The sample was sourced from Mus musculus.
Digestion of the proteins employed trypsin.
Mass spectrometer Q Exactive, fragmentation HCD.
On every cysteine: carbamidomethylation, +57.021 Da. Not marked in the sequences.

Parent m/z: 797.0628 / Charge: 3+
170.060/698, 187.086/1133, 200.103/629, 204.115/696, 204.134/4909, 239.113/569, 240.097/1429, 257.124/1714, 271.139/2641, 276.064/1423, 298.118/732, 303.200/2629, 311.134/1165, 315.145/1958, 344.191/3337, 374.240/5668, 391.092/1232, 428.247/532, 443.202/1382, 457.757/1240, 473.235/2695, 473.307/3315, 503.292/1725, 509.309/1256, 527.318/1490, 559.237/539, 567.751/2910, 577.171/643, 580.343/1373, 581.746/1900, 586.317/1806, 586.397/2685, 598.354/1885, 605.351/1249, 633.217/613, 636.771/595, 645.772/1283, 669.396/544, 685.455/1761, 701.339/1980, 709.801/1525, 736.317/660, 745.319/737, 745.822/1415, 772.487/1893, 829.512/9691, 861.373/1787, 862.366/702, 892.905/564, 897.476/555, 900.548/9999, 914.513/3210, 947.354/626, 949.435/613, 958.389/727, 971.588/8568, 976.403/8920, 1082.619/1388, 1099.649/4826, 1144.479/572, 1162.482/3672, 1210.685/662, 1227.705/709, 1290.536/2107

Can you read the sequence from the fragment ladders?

A neutral mass of 2388.167 Da follows from the precursor at m/z 797.0628 with charge 3+.

Start at 19.018 (water plus a proton) and follow the y series from the C-terminus:
y2 204.134: +185.116 = a gap that could be G + K
y3 303.200: +99.066 = V
y4 374.240: +71.040 = A
y5 473.307: +99.067 = V
y6 586.397: +113.090 = L/I
y7 685.455: +99.058 = V
y8 772.487: +87.032 = S
y9 829.512: +57.025 = G
y10 900.548: +71.036 = A
y11 971.588: +71.040 = A
y12 1099.649: +128.061 = Q
y13 1227.705: +128.056 = Q
End of the y ladder to MH+: 1161.47 = a gap that this step does not resolve

b ladder (N-terminus first), start = proton (1.007):
b? 344.191: +343.184 = a gap that this step does not resolve
b? 473.235: +129.044 = E
b? 586.317: +113.082 = L/I
b? 701.339: +115.022 = D
b? 861.373: +160.034 = C(+57.02)
b? 976.403: +115.030 = D
b? 1162.482: +186.079 = W
b? 1290.536: +128.054 = Q

Putting the steps together: [343.184]ELDCDWQQAAGSVLVAV[185.116]. This is not a full sequence. I and L are not distinguished.

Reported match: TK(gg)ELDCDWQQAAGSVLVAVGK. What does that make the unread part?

The gap of 343.184 is TK(gg), calculated 343.186.
The gap of 185.116 is GK, calculated 185.116.
Calculated mass 2388.174 Da; observed 2388.167 Da.

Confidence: almost certain, 99%
Identified fragments: 200.103 int. QA, 204.134 y_2, 257.124 int. QQ, 271.139 int. QAA, 276.064 int. DC, 303.200 y_3, 315.145 int. WQ, 344.191 b_2, 374.240 y_4, 391.092 int. DCD, 443.202 int. WQQ, 473.235 b_3, 473.307 y_5, 577.171 int. DCDW, 581.746 b_8²⁺, 586.317 b_4, 586.397 y_6, 605.351 y_13-H2O²⁺, 636.771 b_9-H2O²⁺, 645.772 b_9²⁺, 685.455 y_7, 701.339 b_5, 709.801 b_10²⁺, 736.317 b_11-H2O²⁺, 745.319 b_11²⁺, 772.487 y_8, 829.512 y_9, 861.373 b_6, 900.548 y_10, 958.389 b_7-H2O, 971.588 y_11, 976.403 b_7, 1082.619 y_12-NH3, 1099.649 y_12, 1144.479 b_8-H2O, 1162.482 b_8, 1210.685 y_13-NH3, 1227.705 y_13, 1290.536 b_9